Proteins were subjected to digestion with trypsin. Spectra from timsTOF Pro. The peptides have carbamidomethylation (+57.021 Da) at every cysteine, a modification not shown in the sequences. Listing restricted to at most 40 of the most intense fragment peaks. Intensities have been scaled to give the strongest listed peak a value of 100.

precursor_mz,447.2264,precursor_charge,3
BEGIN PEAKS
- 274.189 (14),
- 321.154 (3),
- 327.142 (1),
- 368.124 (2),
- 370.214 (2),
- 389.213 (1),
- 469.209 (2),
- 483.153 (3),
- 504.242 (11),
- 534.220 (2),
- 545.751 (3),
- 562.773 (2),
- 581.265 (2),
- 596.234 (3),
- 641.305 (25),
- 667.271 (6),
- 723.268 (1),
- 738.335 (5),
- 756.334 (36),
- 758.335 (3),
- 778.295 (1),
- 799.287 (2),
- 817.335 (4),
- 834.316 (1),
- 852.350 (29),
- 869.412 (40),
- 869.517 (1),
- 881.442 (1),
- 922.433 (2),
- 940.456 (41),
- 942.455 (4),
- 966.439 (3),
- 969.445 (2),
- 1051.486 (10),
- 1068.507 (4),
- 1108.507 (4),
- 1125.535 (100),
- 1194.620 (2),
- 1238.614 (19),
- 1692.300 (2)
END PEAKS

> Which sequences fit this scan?
TLGQALDHDDVR [99%]

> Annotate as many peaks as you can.
1125.54 y10
940.46 y8
869.41 y7
756.33 y6
641.31 y5
1238.61 y11
274.19 y2
504.24 y4
1051.49 y9-NH3
1068.51 y9
1108.51 y10-NH3
321.15 y5++
922.43 y8-H2O
389.21 y3

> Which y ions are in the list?
y2, y3, y4, y5, y6, y7, y8, y9, y10 and y11.

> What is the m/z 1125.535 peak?
For m/z 1125.535, the assignment is y10: the last 10 residues (GQALDHDDVR), charge 1+.

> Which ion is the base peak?
Peak at m/z 1125.535, assigned y10: the last 10 residues (GQALDHDDVR), charge 1+.

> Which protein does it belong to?
EF-hand domain-containing protein (L917_07749, W2LA35), residues 759 to 770; it is shared, with other genes numbering 5.